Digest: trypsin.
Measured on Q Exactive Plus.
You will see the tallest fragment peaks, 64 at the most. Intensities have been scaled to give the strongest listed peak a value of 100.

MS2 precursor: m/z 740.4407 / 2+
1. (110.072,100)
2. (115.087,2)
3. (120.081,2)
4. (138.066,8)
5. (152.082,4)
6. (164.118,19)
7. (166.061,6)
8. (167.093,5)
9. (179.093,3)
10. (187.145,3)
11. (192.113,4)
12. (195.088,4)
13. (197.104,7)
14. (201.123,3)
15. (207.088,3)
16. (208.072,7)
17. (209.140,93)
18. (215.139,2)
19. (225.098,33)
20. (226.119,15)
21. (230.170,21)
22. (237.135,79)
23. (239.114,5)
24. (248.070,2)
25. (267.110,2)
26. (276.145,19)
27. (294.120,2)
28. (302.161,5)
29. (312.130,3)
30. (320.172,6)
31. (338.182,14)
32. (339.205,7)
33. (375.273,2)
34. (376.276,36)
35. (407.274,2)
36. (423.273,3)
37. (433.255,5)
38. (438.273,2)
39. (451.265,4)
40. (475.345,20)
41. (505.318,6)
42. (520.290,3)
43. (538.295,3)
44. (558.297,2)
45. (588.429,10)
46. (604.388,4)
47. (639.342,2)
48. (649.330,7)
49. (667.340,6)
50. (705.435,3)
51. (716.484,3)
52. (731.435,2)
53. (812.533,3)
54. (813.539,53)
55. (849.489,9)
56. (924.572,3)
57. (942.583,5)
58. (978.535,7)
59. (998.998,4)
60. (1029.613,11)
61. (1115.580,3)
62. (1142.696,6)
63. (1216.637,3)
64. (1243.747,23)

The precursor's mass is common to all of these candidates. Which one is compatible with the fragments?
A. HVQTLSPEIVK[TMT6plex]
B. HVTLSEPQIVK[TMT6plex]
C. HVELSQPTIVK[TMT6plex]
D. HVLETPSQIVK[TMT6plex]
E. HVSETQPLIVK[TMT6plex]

B; HVTLSEPQIVK[TMT6plex]. Totals of matched b and y ions: 5 for A, 15 for B, 5 for C, 6 for D and 5 for E.

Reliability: confident
Explained peaks: 110.072 (imm. H), 209.140 (a2), 237.135 (b2), 813.539 (y5), 376.276 (y1), 1243.747 (y9), 230.170 (whole tag), 475.345 (y2), 226.119 (PQ internal), 338.182 (b3), 1029.613 (y7), 588.429 (y3), 649.330 (b6-H2O), 339.205 (PQI internal), 667.340 (b6), 320.172 (b3-H2O), 1142.696 (y8), 433.255 (b4-H2O), 942.583 (y6), 451.265 (b4), 201.123 (VT internal), 520.290 (b5-H2O), 716.484 (y4), 423.273 (a4), 538.295 (b5), 924.572 (y6-H2O), 187.145 (TL-CO internal), 731.435 (p-H2O^2), 639.342 (a6), 407.274 (y5^2), 438.273 (PQIV internal), 215.139 (TL internal)